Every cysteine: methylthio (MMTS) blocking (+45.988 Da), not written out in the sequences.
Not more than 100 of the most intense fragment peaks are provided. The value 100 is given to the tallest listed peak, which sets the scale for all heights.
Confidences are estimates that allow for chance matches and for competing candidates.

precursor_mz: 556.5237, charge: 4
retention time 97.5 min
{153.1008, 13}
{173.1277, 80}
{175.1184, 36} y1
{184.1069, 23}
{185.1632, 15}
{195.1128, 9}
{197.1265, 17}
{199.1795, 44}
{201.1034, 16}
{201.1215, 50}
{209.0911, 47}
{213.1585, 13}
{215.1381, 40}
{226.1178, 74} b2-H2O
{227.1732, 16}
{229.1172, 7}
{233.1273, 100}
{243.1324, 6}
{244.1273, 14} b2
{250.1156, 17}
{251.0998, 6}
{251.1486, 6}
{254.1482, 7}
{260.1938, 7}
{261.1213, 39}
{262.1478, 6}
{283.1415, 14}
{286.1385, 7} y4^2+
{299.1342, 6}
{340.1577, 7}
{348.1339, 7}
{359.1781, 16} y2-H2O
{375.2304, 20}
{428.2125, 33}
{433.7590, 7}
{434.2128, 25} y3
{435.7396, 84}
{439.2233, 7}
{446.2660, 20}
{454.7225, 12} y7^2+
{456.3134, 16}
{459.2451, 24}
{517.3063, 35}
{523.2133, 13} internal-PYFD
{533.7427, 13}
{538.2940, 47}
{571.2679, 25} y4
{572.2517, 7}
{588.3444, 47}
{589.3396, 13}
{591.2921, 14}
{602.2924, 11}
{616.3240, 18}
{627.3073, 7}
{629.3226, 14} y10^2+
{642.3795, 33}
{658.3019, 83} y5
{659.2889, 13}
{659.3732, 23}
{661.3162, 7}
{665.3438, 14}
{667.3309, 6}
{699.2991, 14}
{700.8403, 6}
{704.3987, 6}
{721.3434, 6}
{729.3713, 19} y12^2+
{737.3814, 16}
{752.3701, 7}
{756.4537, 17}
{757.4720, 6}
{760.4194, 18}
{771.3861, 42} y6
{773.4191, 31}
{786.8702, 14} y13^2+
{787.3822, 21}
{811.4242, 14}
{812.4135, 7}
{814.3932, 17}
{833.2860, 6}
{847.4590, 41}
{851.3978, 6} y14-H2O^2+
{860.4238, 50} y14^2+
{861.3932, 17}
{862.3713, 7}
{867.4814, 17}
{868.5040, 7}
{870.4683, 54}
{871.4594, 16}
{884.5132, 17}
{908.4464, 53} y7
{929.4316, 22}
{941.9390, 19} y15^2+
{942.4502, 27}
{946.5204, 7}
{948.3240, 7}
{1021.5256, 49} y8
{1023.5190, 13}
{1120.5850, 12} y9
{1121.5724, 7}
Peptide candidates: {"DKPYFDAEHVIHISHGW[Oxidation]R": "70%"}
Measured neutral mass: 2222.066 Da

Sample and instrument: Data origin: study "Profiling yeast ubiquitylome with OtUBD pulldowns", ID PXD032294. Sampled organism(s): Saccharomyces cerevisiae. Sample conditions: material: whole cell lysate, affinity pulldown eluate; medium: YPD; time: mid-exponential phase. enzyme=trypsin. Spectra were acquired on Q Exactive.